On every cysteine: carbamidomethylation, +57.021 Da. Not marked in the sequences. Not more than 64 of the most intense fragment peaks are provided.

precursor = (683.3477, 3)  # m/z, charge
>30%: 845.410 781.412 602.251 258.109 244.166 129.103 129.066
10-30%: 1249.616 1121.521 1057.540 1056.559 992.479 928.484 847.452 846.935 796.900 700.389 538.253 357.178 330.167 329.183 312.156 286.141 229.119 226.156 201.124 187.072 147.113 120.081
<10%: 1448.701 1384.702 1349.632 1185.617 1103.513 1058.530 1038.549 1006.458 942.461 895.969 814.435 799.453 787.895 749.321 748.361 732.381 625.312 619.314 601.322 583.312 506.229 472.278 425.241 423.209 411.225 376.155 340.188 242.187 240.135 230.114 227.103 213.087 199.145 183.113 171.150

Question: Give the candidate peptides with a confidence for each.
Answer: AGEVVETLKEFPELM[+15.9949]DPK, probability 99%

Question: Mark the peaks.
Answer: 147.113 (y1), 244.166 (y2), 506.229 (y4), 619.314 (y5), 748.361 (y6), 845.410 (y7), 423.209 (y7^2), 992.479 (y8), 1121.521 (y9), 1249.616 (y10), 625.312 (y10^2), 732.381 (y12^2), 796.900 (y13^2), 895.969 (y15^2), 129.066 (b2), 258.109 (b3), 357.178 (b4), 1056.559 (b10), 129.103 (y1-H2O), 226.156 (y2-H2O), 928.484 (y8-CH4SO), 1103.513 (y9-H2O), 700.389 (y12-CH4SO^2), 787.895 (y13-H2O^2), 781.412 (b8-H2O), 1038.549 (b10-H2O), 1185.617 (b11-H2O), 942.461 (b17-H2O^2), 230.114 (a3), 329.183 (a4), 171.150 (internal-VV-CO), 187.072 (internal-GE), 199.145 (internal-VV), 201.124 (internal-EV-CO), 213.087 (internal-DP), 227.103 (internal-PE), 229.119 (internal-EV), 242.187 (internal-LK), 286.141 (internal-GEV), 312.156 (internal-VET-H2O), 330.167 (internal-VET), 340.188 (internal-PEL), 376.155 (internal-LM[+15.9949]D), 472.278 (internal-ETLK), 602.251 (internal-PELM[+15.9949]D), 120.081 (imm. F)